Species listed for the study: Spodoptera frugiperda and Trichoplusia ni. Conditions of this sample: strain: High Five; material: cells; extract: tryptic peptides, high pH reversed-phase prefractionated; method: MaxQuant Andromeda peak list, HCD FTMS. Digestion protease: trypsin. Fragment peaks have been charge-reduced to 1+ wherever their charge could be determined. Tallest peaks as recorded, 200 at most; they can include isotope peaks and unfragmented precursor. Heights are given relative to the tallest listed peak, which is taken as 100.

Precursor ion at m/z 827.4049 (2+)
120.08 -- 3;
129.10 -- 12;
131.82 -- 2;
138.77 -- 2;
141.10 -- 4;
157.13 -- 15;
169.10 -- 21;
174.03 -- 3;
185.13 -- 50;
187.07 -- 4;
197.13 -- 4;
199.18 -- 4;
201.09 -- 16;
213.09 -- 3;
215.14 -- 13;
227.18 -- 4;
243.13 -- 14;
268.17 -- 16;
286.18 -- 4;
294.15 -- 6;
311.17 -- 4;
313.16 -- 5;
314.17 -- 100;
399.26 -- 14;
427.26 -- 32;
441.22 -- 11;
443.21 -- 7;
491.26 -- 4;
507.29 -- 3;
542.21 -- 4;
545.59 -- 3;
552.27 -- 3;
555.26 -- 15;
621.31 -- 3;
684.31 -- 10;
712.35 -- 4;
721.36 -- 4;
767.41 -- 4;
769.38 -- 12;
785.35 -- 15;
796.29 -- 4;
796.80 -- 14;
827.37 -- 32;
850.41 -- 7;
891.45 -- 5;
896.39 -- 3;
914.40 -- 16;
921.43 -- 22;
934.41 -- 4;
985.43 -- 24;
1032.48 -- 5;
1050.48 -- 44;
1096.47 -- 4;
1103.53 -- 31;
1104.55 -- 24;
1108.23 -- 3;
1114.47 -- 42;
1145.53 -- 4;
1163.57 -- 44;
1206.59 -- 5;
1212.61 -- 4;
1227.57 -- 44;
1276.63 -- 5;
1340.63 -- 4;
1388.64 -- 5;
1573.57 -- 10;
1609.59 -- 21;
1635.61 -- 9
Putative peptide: IAEIIEAETENFM[+15.9949]K
Confidence: near certain, 99%
PTMs: oxidation on M13
Chemical formula: C72H116N16O26S
Theoretical neutral mass: 1652.7967 Da
Error: -0.9 ppm
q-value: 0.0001
Neutral mass: 1652.795 Da
Fragment assignments: 314.17 is b3, 185.13 is b2, 1050.48 is y9-CH4SO, 1163.57 is y10-CH4SO, 1227.57 is y10, 1114.47 is y9, 427.26 is b4, 985.43 is y8, 921.43 is y8-CH4SO, 914.40 is y7, 201.09 is int. AE, 785.35 is y6, 157.13 is a2, 555.26 is y4, 243.13 is int. EI, 399.26 is a4, 215.14 is int. EI-CO, 129.10 is y1-H2O, 441.22 is y3, 684.31 is y5, 443.21 is int. IEAE, 294.15 is y2, 199.18 is int. II-CO, 1340.63 is y11, 491.26 is y4-CH4SO, 1096.47 is y9-H2O, 227.18 is int. II, 721.36 is y6-CH4SO, 286.18 is a3, 896.39 is y7-H2O, 120.08 is immonium F